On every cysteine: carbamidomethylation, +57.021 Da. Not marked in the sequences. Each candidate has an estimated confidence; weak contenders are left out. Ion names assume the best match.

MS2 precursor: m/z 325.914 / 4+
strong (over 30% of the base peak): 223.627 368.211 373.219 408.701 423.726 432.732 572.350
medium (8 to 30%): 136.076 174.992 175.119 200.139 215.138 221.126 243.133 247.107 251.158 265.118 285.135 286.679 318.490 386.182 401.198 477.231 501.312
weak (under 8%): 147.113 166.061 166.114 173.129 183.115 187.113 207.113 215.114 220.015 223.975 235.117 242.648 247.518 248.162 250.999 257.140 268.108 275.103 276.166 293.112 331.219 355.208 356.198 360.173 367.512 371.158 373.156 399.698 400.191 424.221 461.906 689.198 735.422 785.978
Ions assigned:
y2++ 166.114
a2 173.129
y1 175.119
b2-H2O 183.115
y3-NH3++ 215.114
y3++ 223.627
y8+++ 318.490
y2 331.219
y6++ 360.173
y9+++ 367.512
internal PTGD 371.158
internal TFH 386.182
y7-H2O++ 399.698
y7-NH3++ 400.191
y10+++ 401.198
y7++ 408.701
y8++ 477.231
Peptide matches:
1. VTFHPTGDDRR (0.99)
Mods: none; Formula: C55H85N19O18; Monoisotopic mass: 1299.6320 Da; Bond coverage: 8 of 10; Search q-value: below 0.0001

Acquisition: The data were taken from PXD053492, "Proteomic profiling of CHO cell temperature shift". The sample was taken from Cricetulus griseus. Sample details: strain: CHO-K1 (monoclonal antibody producing); material: cells; medium: SFM-II; treatment: 37 °C (no shift). Proteolysis: trypsin. The fragmentation method was HCD, and the measurements were made on Orbitrap Eclipse.